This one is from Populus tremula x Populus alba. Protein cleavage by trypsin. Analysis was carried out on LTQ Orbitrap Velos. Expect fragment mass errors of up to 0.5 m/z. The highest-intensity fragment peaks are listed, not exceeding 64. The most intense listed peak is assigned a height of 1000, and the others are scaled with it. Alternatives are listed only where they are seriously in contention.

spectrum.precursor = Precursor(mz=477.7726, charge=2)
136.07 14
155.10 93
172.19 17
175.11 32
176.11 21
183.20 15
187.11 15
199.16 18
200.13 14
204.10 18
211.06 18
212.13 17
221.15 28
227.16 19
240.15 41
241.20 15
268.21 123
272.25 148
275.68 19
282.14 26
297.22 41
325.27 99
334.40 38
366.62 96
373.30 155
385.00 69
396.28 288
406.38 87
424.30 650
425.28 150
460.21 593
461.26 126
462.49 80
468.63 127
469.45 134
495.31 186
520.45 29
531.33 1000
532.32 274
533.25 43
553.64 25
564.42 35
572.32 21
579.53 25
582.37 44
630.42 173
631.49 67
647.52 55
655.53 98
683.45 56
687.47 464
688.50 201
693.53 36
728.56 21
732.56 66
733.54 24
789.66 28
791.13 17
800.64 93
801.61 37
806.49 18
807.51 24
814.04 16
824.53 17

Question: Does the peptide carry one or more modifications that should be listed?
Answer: None to report.

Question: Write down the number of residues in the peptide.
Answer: Peptide length = 10 residues.

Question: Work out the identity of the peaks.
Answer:
175.11 → y1
272.25 → y2
373.30 → y3
460.21 → y4
531.33 → y5
630.42 → y6
687.47 → y7
800.64 → y8
155.10 → b2
268.21 → b3
325.27 → b4
424.30 → b5
495.31 → b6
582.37 → b7
683.45 → b8
406.38 → b5-H2O
564.42 → b7-H2O
240.15 → a3
297.22 → a4
396.28 → a5
468.63 → prec-H2O++
425.28 → b5 M+1
461.26 → y4 M+1
532.32 → y5 M+1
631.49 → y6 M+1
688.50 → y7 M+1
801.61 → y8 M+1

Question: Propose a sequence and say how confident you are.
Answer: GPLGVASTPR
Reliability: near certain

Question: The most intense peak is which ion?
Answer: The m/z 531.33 peak is y5, meaning the last 5 residues (ASTPR), charge 1+.

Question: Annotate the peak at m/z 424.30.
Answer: At m/z 424.30: b5, corresponding to the first 5 residues (GPLGV), charge 1+.

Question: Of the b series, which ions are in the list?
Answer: b2, b3, b4, b5, b6, b7 and b8.